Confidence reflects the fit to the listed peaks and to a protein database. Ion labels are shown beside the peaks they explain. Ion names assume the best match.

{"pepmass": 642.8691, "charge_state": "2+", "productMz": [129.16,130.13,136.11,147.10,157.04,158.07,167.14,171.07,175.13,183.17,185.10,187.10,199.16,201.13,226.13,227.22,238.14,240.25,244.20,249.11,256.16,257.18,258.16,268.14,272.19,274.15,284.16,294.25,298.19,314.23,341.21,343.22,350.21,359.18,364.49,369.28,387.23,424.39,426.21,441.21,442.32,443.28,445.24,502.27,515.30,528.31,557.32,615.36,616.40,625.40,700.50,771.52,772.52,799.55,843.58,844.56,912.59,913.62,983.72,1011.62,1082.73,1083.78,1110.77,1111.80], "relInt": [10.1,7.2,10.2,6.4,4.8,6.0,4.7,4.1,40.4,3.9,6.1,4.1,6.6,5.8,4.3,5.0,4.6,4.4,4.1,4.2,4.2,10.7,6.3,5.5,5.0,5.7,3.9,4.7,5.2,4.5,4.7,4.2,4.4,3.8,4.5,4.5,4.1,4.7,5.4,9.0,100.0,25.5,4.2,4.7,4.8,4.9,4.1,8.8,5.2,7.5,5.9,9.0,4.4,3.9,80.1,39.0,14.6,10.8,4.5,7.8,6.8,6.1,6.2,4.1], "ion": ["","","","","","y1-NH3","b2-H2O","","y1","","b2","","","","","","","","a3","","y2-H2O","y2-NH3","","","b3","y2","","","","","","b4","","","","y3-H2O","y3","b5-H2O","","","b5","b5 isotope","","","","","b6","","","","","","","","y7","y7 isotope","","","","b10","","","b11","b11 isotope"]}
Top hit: IASAVDGK[Acetyl]NIVR
Match confidence: 90%
Could also be: none
PTMs: acetylation on K8; Chemical formula: C55H97N17O18; Theoretical neutral mass: 1283.7197 Da; Precursor mass error: +3.0 ppm; Matched intensity: 59%; Bonds covered: 8 of 11; From protein: Erbin (Erbin, Q80TH2); Residues: 898-909; Neutral mass: 1283.724 Da; Residues whose order the peaks leave open: I1-A2, G7-N9

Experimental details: Species of origin: Mus musculus. Tandem mass spectra were obtained on Orbitrap Fusion Lumos. Fragment tolerance: 0.5 m/z.